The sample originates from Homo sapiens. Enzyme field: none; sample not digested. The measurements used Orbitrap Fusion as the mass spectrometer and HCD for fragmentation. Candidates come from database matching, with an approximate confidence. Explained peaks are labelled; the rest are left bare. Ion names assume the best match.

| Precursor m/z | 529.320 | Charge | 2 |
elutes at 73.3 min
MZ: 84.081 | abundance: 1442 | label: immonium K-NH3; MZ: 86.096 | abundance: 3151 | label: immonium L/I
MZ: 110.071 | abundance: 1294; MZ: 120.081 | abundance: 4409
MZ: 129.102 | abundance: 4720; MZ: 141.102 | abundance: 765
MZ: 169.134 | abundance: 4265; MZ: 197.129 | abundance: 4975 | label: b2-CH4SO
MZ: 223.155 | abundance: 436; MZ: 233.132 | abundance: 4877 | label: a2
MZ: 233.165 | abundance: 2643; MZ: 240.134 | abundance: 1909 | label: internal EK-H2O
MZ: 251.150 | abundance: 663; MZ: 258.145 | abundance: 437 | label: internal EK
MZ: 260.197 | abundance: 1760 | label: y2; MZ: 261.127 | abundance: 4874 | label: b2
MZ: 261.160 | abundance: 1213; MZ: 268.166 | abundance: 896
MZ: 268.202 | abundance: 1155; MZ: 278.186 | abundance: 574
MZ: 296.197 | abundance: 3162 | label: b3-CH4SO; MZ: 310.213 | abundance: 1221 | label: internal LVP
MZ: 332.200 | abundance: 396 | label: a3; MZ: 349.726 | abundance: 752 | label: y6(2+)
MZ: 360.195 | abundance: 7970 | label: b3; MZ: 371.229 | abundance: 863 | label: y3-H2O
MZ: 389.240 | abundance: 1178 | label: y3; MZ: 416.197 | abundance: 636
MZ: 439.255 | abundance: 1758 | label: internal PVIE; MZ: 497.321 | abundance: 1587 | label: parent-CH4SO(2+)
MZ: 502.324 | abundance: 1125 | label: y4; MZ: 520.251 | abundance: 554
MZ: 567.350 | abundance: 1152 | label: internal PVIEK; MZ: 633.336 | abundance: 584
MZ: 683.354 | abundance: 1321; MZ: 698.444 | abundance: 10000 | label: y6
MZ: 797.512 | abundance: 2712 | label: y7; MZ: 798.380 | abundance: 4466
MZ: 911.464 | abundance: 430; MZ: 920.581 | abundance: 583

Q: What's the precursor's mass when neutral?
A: Neutral mass: 1056.625 Da; formula: (m/z − 1.00728) × 2.

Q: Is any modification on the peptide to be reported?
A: Yes. What should be reported: oxidation on M1.

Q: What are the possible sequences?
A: M[Oxidation]LVPVIEKL
P(correct): 0.99

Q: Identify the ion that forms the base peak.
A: mz=698.444; ion=y6; description=the last 6 residues (PVIEKL), charge 1+

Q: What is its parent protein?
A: WD repeat-containing protein 3 (WDR3, Q9UNX4), residues 872 to 880.